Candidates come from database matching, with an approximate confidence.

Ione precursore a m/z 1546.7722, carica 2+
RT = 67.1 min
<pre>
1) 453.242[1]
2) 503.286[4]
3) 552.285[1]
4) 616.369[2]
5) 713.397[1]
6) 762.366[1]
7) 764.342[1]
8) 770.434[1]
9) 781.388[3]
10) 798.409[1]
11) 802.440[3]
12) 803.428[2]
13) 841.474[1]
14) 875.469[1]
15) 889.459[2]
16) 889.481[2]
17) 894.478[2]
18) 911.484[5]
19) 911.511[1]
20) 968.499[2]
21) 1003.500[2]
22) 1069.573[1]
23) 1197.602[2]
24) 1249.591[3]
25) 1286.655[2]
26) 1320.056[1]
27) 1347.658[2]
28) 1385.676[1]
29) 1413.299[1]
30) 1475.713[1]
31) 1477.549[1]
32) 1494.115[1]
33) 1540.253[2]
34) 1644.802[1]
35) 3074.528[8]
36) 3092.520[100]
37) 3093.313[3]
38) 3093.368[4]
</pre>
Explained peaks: y(4) at 503.29, y(5) at 616.37, y(7) at 802.44, y(8) at 889.46, y(9) at 1003.50, y(12) at 1347.66, b(7) at 798.41, b(8) at 911.48, b(9) at 968.50, b(10) at 1069.57, b(11) at 1197.60, b(15) at 1644.80, precursor at 3092.52
Rank 1: SVTFYSILGTQVANYTVNMNSGEINIEK
Confidence: 0.90
Also possible: none found
Modifications: none; Molecular formula: C136H214N34O46S; Precursor error: +4.1 ppm; Matched intensity: 73%; Bonds covered: 12 of 27; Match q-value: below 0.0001; Observed mass: 3091.530 Da

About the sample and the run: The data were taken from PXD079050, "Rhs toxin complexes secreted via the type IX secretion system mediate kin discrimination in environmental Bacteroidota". The analysed material came from Chryseobacterium nematophagum. Experimental condition: material: culture supernatant (secreted proteins); genotype: wild type; time: overnight culture; extract: TCA precipitation. The peptides result from digestion with trypsin. Acquisition instrument: timsTOF HT.